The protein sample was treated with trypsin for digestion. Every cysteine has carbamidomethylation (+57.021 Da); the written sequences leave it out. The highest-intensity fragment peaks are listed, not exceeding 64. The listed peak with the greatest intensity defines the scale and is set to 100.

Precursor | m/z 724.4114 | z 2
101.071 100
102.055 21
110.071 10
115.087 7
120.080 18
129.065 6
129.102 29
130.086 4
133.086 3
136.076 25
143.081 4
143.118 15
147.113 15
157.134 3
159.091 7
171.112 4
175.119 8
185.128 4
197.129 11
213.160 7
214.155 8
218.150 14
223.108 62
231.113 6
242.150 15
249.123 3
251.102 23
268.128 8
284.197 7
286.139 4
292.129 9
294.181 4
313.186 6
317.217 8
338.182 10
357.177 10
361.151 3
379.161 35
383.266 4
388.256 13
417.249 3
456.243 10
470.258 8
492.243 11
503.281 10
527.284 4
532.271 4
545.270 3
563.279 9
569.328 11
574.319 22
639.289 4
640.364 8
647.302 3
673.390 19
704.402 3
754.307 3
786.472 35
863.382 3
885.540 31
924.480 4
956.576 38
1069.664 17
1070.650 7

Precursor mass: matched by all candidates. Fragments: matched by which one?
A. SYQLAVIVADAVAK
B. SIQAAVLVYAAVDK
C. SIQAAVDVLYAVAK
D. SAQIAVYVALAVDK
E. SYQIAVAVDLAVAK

Option A.

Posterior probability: 0.99
Annotation: 101.071 is Q immonium; 223.108 is a2; 956.576 is y10; 786.472 is y8; 379.161 is b3; 885.540 is y9; 129.102 is y1-H2O; 136.076 is Y immonium; 251.102 is b2; 574.319 is y6; 673.390 is y7; 1069.664 is y11; 242.150 is int(QL); 147.113 is y1; 143.118 is int(AV-CO); 218.150 is y2; 388.256 is y4; 492.243 is b4; 503.281 is y5; 357.177 is int(VADA); 292.129 is int(YQ); 563.279 is b5; 214.155 is int(QL-CO); 317.217 is y3; 284.197 is int(LAV); 1070.650 is y11 13C; 213.160 is int(VI); 313.186 is int(QLA); 185.128 is int(LA); 171.112 is int(AV); 286.139 is int(VAD); 130.086 is y1-NH3; 383.266 is int(AVIV); 361.151 is b3-H2O; 545.270 is b5-H2O; 157.134 is int(LA-CO)